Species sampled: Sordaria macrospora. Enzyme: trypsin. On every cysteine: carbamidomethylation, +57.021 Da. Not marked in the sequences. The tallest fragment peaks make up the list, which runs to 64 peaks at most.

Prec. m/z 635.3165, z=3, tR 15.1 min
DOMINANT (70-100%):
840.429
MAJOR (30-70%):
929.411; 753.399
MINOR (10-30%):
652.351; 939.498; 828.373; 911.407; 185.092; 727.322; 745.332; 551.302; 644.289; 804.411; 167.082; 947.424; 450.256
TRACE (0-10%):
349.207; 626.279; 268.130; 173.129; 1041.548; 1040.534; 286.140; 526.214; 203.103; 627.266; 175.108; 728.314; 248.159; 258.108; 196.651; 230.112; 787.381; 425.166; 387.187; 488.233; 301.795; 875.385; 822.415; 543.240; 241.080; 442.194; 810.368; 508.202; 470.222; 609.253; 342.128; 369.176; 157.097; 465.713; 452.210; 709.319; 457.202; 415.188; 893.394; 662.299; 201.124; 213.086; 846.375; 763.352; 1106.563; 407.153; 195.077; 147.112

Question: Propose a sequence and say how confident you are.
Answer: QETTTTTTTVSTTTTTTK (prob. 99%)

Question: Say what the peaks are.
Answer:
147.112,y1
248.159,y2
349.207,y3
175.108,y3²⁺
450.256,y4
551.302,y5
652.351,y6
753.399,y7
840.429,y8
939.498,y9
258.108,b2
662.299,b6
763.352,b7
822.415,y8-H2O
241.080,b2-NH3
342.128,b3-NH3
442.194,b4-H2O
543.240,b5-H2O
644.289,b6-H2O
745.332,b7-H2O
846.375,b8-H2O
947.424,b9-H2O
230.112,a2
173.129,int. TV-CO
185.092,int. TT-H2O
201.124,int. TV
203.103,int. TT

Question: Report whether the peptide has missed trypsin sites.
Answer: None present.

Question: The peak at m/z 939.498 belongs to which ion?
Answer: The ion observed at m/z 939.498 is y9. It represents the last 9 residues (VSTTTTTTK), charge 1+.

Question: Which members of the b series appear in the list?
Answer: b2, b6 and b7.

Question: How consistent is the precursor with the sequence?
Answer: The calculated m/z equals 635.3163; accordingly, the error equals +0.4 ppm.